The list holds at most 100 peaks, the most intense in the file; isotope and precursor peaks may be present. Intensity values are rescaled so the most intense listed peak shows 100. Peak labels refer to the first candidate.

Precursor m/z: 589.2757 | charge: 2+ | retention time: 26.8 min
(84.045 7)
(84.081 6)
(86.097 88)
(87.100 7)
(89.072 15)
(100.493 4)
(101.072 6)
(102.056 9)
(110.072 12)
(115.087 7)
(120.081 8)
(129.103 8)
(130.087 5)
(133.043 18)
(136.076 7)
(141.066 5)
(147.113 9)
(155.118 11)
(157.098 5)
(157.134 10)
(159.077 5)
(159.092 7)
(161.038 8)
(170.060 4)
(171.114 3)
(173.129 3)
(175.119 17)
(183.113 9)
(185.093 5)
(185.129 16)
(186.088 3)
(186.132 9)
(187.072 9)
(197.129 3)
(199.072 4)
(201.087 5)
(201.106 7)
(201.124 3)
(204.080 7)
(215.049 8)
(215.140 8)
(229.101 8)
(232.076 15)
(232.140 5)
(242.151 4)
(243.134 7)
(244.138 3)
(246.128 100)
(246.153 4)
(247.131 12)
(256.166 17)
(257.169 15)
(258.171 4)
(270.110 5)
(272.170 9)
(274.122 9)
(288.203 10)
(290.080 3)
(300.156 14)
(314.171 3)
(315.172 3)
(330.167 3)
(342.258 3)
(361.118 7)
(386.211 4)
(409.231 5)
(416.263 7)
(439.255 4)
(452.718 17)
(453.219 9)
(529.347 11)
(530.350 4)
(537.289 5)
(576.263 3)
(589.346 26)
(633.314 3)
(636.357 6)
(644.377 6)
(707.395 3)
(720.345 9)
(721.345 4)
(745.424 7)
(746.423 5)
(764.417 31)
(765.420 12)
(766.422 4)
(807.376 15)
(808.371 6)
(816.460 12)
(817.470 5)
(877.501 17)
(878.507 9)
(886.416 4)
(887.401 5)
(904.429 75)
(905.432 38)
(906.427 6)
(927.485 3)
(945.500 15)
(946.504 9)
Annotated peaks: 86.097 -> imm. L/I; 87.100 -> imm. L/I isotope; 133.043 -> a1; 157.098 -> internal PS-CO; 159.092 -> imm. W; 175.119 -> y1; 185.093 -> internal PS; 246.128 -> a2; 246.153 -> y2; 247.131 -> a2 isotope; 274.122 -> b2; 452.718 -> y8++; 453.219 -> y8++ isotope; 633.314 -> y5; 720.345 -> y6; 721.345 -> y6 isotope; 807.376 -> y7; 886.416 -> y8-H2O; 887.401 -> y8-NH3; 904.429 -> y8; 905.432 -> y8 isotope
Match: C[Carbamidomethyl]LPSSNSWAR (prob. 99%)
PTMs: carbamidomethylation on C1
Chemical formula: C49H76N16O16S
Monoisotopic mass: 1176.5346 Da
Mass error: +1.9 ppm
Matched intensity: 43%
Bonds covered: 6 of 9
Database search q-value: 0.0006
Precursor neutral mass: 1176.537 Da

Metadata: The digest was prepared with trypsin. The experiment used HCD for fragmentation.